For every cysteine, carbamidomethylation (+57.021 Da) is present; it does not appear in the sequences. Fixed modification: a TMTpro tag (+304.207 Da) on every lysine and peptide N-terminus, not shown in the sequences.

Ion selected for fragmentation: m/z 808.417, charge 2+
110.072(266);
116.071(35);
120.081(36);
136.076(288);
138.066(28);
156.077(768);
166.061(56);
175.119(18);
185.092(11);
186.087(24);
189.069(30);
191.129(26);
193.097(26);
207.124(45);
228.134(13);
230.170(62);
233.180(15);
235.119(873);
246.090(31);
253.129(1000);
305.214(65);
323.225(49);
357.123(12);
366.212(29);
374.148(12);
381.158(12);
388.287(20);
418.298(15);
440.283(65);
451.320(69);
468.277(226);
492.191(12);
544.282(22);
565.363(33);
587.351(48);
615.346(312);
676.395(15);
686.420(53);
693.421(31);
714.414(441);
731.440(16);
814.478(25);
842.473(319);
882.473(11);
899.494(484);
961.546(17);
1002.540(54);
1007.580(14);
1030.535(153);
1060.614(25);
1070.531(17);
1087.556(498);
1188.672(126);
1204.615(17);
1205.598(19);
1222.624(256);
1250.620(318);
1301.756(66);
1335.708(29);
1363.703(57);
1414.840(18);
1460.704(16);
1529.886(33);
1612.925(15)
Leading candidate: YFVQGMGYIPH
Confidence: 0.99
Formula: C71[13C]7H111N15[15N]2O18S
Calculated monoisotopic mass: 1614.8189 Da
Share of listed intensity explained: 88%
Protein: Protein NDRG2 (NDRG2, A0A9F2R6K6)
Residues: 311-321
Peptide ends: one end was not made by the enzyme
Order not fixed by the main ion series: none
Annotation:
mz,ion
156.08,y1
253.13,y2
366.21,y3
468.28,b1
615.35,b2
714.41,b3
842.47,b4
899.49,b5
1030.54,b6
1087.56,b7
1250.62,b8
1363.70,b9
138.07,y1-H2O
235.12,y2-H2O
882.47,b5-NH3
1070.53,b7-NH3
440.28,a1
587.35,a2
686.42,a3
814.48,a4
1002.54,a6
1222.62,a8
1335.71,a9
186.09,internal-QG
189.07,internal-GM
228.13,internal-VQ
246.09,internal-GMG
374.15,internal-QGMG
110.07,Imm-H
120.08,Imm-F
136.08,Imm-Y
305.21,intact tag

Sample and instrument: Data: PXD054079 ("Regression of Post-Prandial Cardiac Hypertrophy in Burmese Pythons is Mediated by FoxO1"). Organism: Python bivittatus. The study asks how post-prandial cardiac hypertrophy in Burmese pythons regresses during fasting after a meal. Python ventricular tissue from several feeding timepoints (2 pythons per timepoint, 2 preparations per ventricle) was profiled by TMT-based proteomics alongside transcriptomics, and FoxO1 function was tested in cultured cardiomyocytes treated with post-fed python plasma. Sample conditions: material: heart ventricle tissue; mixed: pooled feeding timepoints (TMT multiplex). Digestion enzyme: trypsin. Acquisition instrument: Q Exactive HF-X. Fragment peaks have been charge-reduced to 1+ wherever their charge could be determined.